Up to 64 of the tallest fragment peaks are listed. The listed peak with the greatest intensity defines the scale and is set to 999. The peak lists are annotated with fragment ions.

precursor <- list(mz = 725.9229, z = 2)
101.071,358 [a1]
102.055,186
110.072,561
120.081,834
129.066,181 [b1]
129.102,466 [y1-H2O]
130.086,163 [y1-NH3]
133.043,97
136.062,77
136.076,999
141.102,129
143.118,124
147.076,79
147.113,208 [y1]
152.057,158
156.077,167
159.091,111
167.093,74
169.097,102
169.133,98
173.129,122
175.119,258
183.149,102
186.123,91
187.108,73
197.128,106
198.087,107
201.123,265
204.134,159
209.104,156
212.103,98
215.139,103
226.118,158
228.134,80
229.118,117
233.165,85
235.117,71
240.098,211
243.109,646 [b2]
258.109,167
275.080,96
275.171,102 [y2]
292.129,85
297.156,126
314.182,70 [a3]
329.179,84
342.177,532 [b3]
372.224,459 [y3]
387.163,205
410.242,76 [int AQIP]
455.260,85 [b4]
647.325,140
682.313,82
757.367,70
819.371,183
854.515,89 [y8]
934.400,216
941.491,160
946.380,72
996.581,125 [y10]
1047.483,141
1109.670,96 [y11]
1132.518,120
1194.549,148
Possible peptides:
* (cam)-ANVIAAGLAQIPQK	0.90
Mods: carbamidomethylation on the N-terminus
Monoisotopic mass: 1449.8304 Da
Matched intensity: 31%
Bonds covered: 8 of 13
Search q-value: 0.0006
Precursor neutral mass: 1449.831 Da

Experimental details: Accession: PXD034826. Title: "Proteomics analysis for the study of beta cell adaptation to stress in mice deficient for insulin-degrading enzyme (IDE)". Organism: Mus musculus. The sample: strain: NOD; material: pancreatic islets. The proteins underwent trypsin digestion. For these measurements the instrument was timsTOF. Fragment peaks have been charge-reduced to 1+ wherever their charge could be determined.